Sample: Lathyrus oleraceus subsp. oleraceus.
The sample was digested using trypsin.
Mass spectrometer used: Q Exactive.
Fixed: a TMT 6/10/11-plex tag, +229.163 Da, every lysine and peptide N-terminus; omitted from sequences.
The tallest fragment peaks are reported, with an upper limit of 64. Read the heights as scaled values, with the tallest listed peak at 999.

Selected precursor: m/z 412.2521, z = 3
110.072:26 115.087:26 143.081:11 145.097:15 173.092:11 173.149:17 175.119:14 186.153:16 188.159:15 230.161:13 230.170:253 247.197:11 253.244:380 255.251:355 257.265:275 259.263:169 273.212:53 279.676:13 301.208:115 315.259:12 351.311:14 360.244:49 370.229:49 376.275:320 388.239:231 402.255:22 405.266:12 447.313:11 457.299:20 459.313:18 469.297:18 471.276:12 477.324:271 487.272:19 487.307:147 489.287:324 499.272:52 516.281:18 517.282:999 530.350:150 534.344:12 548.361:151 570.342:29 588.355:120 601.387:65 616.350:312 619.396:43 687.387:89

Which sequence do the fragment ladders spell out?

Taking the precursor at m/z 412.2521 with its charge of 3+, we get a neutral mass of 1233.734 Da.

y series read C-terminus first; origin at water plus a proton (19.018):
y1 376.275: +357.257 = K(+229.16)
y2 477.324: +101.049 = T
y3 548.361: +71.037 = A
y4 619.396: +71.035 = A
Spacing between the final y ion and MH+: 615.35 = an unresolved gap

b series, reading in from the N-terminus, initial value a proton (1.007):
b1 301.208: +300.201 = A with the terminal +229.16
b2 388.239: +87.031 = S
b3 517.282: +129.043 = E
b4 616.350: +99.068 = V
b5 687.387: +71.037 = A
The last b ion falls 529.34 short of MH+ minus water, which corresponds to an unresolved gap

For the matched peptide, ASEVAATK, the calculated mass is 1233.733 Da.

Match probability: 0.99
Matched peaks: 517.282 [b(3)], 489.287 [a(3)], 376.275 [y(1)], 616.350 [b(4)], 477.324 [y(2)], 230.170 [tag ion], 388.239 [b(2)], 548.361 [y(3)], 530.350 [y(3)-H2O], 588.355 [a(4)], 301.208 [b(1)], 687.387 [b(5)], 601.387 [y(4)-H2O], 273.212 [a(1)], 499.272 [b(3)-H2O], 370.229 [b(2)-H2O], 360.244 [a(2)], 619.396 [y(4)], 115.087 [int AA-CO], 459.313 [y(2)-H2O], 145.097 [int AT-CO], 230.161 [y(2)-H2O++], 173.092 [int AT], 143.081 [int AA]